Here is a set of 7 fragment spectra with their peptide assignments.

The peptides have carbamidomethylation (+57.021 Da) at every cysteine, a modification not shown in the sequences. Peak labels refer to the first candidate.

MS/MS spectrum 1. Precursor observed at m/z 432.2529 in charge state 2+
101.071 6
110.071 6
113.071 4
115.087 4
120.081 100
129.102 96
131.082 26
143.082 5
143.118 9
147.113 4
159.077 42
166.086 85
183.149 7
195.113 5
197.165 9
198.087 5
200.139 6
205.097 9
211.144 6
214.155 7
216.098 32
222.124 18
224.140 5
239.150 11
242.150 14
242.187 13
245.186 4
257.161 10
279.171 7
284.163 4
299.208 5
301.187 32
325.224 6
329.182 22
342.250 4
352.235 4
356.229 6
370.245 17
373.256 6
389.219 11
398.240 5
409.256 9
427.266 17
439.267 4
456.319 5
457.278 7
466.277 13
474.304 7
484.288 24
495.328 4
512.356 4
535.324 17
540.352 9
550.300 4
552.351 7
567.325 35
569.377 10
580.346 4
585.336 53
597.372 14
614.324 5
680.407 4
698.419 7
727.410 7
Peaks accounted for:
166.086,y1 +F
279.171,y2 +L
535.324,y4 +KQ
159.077,b2 +TG
216.098,b3 +G
329.182,b4 +I
457.278,b5 +K
585.336,b6 +Q
698.419,b7 +L
389.219,y3-H2O
198.087,b3-H2O
439.267,b5-H2O
567.325,b6-H2O
284.163,b6-H2O^2
680.407,b7-H2O
131.082,a2
301.187,a4
214.155,internal QL-CO
242.150,internal QL
242.187,internal IK
257.161,internal KQ
299.208,internal GIK
356.229,internal GGIK
370.245,internal IKQ
427.266,internal GIKQ
101.071,imm. Q
120.081,imm. F
Suggested sequence: TGGIKQLF, probable, 90% or KIQSQIF, outside chance, 5%
Different peptides fit this precursor.
PTMs: none
Elemental formula: C40H66N10O11
Protein: Dihydrolipoyl dehydrogenase, mitochondrial (dld-1, O17953)
Protein positions: 121-128
Protein's organism: Caenorhabditis elegans
Residues the ladder does not order: T1-G2

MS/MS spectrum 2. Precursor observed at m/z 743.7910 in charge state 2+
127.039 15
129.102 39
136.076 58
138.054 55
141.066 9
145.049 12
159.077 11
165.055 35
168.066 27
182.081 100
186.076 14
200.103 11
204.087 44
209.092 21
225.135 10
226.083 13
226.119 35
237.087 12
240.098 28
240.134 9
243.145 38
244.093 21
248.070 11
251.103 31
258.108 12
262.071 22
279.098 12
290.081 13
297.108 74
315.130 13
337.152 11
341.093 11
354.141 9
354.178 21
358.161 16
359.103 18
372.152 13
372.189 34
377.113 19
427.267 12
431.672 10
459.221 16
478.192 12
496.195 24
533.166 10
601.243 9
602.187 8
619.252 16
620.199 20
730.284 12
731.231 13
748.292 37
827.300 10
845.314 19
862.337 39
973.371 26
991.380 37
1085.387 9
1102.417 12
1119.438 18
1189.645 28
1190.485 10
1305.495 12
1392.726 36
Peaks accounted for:
182.081,y1 +Y
297.108,y2 +D
243.145,b2 +NK
372.189,b3 +E
459.221,b4 +S
619.252,b5 +C
748.292,b6 +E
862.337,b7 +N
431.672,b7^2
991.380,b8 +E
1119.438,b9 +Q
1190.485,b10 +A
1305.495,b11 +D
279.098,y2-H2O
478.192,y4-H2O
225.135,b2-H2O
226.119,b2-NH3
354.178,b3-H2O
601.243,b5-H2O
730.284,b6-H2O
845.314,b7-NH3
973.371,b8-H2O
1102.417,b9-NH3
200.103,internal QA
226.083,internal EN-H2O
240.098,internal EQ-H2O
244.093,internal EN
248.070,internal SC
258.108,internal EQ
290.081,internal CE
315.130,internal QAD
354.141,internal NEQ-H2O
359.103,internal ESC-H2O
372.152,internal NEQ
377.113,internal ESC
533.166,internal CENE
136.076,imm. Y
Suggested sequence: NKESCENEQADY, secure, 99%
PTMs: only the fixed ones
Elemental formula: C58H87N17O27S
Protein: Transmembrane protein (CELE_F13D12.5, Q19393)
Protein positions: 322-333
Protein's organism: Caenorhabditis elegans
Residues the ladder does not order: N1-K2

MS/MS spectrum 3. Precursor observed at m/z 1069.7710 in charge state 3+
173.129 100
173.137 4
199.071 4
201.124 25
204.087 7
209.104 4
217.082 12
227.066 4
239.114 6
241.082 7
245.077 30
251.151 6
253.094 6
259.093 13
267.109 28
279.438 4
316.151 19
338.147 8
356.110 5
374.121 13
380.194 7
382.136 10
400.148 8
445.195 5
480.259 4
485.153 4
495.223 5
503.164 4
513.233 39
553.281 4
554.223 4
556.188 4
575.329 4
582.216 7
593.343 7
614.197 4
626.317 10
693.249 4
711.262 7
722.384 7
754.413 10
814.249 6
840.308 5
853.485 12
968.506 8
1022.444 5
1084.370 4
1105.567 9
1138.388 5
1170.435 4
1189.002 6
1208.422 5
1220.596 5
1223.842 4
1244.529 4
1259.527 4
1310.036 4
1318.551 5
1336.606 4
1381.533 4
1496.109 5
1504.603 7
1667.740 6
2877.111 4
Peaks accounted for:
513.233,y4
626.317,y5 +I
754.413,y6 +K
853.485,y7 +V
968.506,y8 +D
1105.567,y9 +H
1220.596,y10 +D
201.124,b2 +SI
316.151,b3 +D
445.195,b4 +E
495.223,y4-H2O
173.129,a2
209.104,internal AH
217.082,internal DE-CO
227.066,internal DE-H2O
239.114,internal HE-CO
241.082,internal EE-H2O
245.077,internal DE
251.151,internal IH
253.094,internal DH
259.093,internal EE
267.109,internal HE
338.147,internal EAH
356.110,internal DEE-H2O
374.121,internal DEE
380.194,internal IHE
382.136,internal HED
480.259,internal HDVK
503.164,internal DEEE
Suggested sequence: SIDEEEEDEAHEQSDEDDHDVKIHEDL, probable, 90%
PTMs: none
Elemental formula: C129H191N35O61
Protein: Endoplasmic reticulum lectin 1 (CELE_Y105E8A.2, Q9NF22)
Protein positions: 509-535
Protein's organism: Caenorhabditis elegans
Residues the ladder does not order: S1-I2, E5-D17, H24-L27

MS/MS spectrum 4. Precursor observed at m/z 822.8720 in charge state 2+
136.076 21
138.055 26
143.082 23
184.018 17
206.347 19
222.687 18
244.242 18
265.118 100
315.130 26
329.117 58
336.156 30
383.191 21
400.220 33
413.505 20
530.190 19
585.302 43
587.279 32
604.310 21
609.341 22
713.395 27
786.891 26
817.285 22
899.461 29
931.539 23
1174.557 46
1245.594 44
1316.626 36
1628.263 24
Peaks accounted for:
329.117,y2 +M[+15.9949]Y
143.082,b2 +AA
585.302,b6
713.395,b7 +K
899.461,b9 +AD
1174.557,b12 +SGM
1245.594,b13 +A
1316.626,b14 +A
265.118,y2-CH4SO
336.156,y3-CH4SO
315.130,internal GEQ
136.076,imm. Y
Suggested sequence: AAKGEQKADSGMAAM[+15.9949]Y, probable, 90%
PTMs: oxidation on M15
Elemental formula: C67H109N19O25S2
Protein: Sphingosine-1-phosphate lyase (spl-1, Q9Y194)
Protein positions: 506-521
Protein's organism: Caenorhabditis elegans
Residues the ladder does not order: K3-Q6, A8-D9, S10-M12, M15-Y16

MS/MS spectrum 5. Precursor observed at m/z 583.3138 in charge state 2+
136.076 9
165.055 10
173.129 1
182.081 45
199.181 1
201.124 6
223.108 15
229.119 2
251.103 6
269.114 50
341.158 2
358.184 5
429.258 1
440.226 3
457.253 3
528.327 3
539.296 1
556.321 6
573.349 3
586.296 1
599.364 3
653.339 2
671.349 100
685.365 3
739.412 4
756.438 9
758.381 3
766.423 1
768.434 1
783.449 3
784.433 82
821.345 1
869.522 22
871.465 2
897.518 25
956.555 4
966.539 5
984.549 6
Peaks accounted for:
182.081,y1 +Y
269.114,y2 +S
358.184,b3 +SNR
457.253,b4 +V
556.321,b5 +V
671.349,b6 +D
784.433,b7 +L
897.518,b8 +I
984.549,b9 +S
251.103,y2-H2O
341.158,b3-NH3
440.226,b4-NH3
539.296,b5-NH3
653.339,b6-H2O
766.423,b7-H2O
966.539,b9-H2O
429.258,a4
528.327,a5
756.438,a7
869.522,a8
956.555,a9
173.129,internal IS-CO
201.124,internal IS
229.119,internal DL
136.076,imm. Y
Suggested sequence: SNRVVDLISY, secure, 99%
PTMs: none
Elemental formula: C51H84N14O17
Residues the ladder does not order: S1-R3

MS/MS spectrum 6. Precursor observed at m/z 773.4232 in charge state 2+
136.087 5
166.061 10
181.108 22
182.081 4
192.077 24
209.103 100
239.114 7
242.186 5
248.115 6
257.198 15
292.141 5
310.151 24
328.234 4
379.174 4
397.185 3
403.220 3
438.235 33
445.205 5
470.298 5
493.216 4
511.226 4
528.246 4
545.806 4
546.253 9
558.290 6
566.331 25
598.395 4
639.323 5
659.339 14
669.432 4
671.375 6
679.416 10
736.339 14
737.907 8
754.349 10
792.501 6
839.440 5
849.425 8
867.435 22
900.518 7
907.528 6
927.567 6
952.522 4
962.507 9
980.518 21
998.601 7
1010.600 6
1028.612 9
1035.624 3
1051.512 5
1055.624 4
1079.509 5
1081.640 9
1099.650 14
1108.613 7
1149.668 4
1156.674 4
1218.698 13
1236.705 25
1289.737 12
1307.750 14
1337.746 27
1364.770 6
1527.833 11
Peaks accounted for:
182.081,y1 +Y
438.235,y4 +KAG
566.331,y5 +K
679.416,y6 +I
792.501,y7 +I
907.528,y8 +D
1035.624,y9 +K
1149.668,y10 +N
1337.746,y12 +TS
737.907,y13^2 +H
209.103,b2 +AH
310.151,b3 +T
397.185,b4 +S
511.226,b5 +N
639.323,b6 +K
754.349,b7 +D
867.435,b8 +I
980.518,b9 +I
1108.613,b10 +K
1236.705,b11 +K
1307.750,b12 +A
1364.770,b13 +G
292.141,b3-H2O
379.174,b4-H2O
493.216,b5-H2O
736.339,b7-H2O
849.425,b8-H2O
962.507,b9-H2O
545.806,b10-H2O^2
1218.698,b11-H2O
1289.737,b12-H2O
181.108,a2
839.440,a8
952.522,a9
239.114,internal HT
242.186,internal IK
257.198,internal KK
328.234,internal KKA
445.205,internal SNKD
470.298,internal KDII
Suggested sequence: AHTSNKDIIKKAGY, secure, 99%
PTMs: none
Elemental formula: C68H112N20O21
Protein: Protein disulfide-isomerase (pdi-3, G5ED07)
Protein positions: 179-192
Protein's organism: Caenorhabditis elegans
Residues the ladder does not order: none

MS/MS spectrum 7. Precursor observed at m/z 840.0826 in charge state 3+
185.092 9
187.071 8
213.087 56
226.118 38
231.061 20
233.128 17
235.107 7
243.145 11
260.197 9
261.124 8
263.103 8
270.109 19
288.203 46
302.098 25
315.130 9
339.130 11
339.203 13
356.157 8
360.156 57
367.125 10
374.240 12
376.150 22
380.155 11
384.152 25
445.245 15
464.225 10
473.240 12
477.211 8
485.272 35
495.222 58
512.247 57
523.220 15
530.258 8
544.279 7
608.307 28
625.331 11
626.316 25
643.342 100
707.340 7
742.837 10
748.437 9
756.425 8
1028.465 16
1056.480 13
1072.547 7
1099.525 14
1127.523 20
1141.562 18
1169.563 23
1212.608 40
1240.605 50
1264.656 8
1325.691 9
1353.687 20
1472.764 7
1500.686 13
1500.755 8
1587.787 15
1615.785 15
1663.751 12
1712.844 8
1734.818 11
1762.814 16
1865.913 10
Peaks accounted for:
260.197,y2 +KL
374.240,y3 +N
643.342,y6 +PGD
756.425,y7 +I
485.272,y9^2 +NV
261.124,b2 +YP
376.150,b3 +D
523.220,b4 +F
707.340,b6 +IA
1663.751,b15
1762.814,b16 +V
625.331,y6-H2O
626.316,y6-NH3
1865.913,y18-NH3
233.128,a2
495.222,a4
1734.818,a16
270.109,internal PGD
360.156,internal PDF
384.152,internal PGDN
473.240,internal PDFI
512.247,internal PGDNK
544.279,internal PDFIA
Suggested sequence: YPDFIASNQGDRANNVIPGDNKL, probable, 90%
PTMs: none
Elemental formula: C109H168N32O37
Protein: Inositol-3-phosphate synthase (inos-1, G5ED01)
Protein positions: 187-209
Protein's organism: Caenorhabditis elegans
Residues the ladder does not order: Y1-P2, I5-A6, S7-N14, P18-D20, K22-L23

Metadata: The sample was obtained from Caenorhabditis elegans. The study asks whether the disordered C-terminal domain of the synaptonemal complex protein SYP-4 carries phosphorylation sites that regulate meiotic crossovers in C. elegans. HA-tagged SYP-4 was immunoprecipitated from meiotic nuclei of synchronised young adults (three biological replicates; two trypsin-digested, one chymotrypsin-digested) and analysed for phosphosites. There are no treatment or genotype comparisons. Peptides were generated by digestion with chymotrypsin.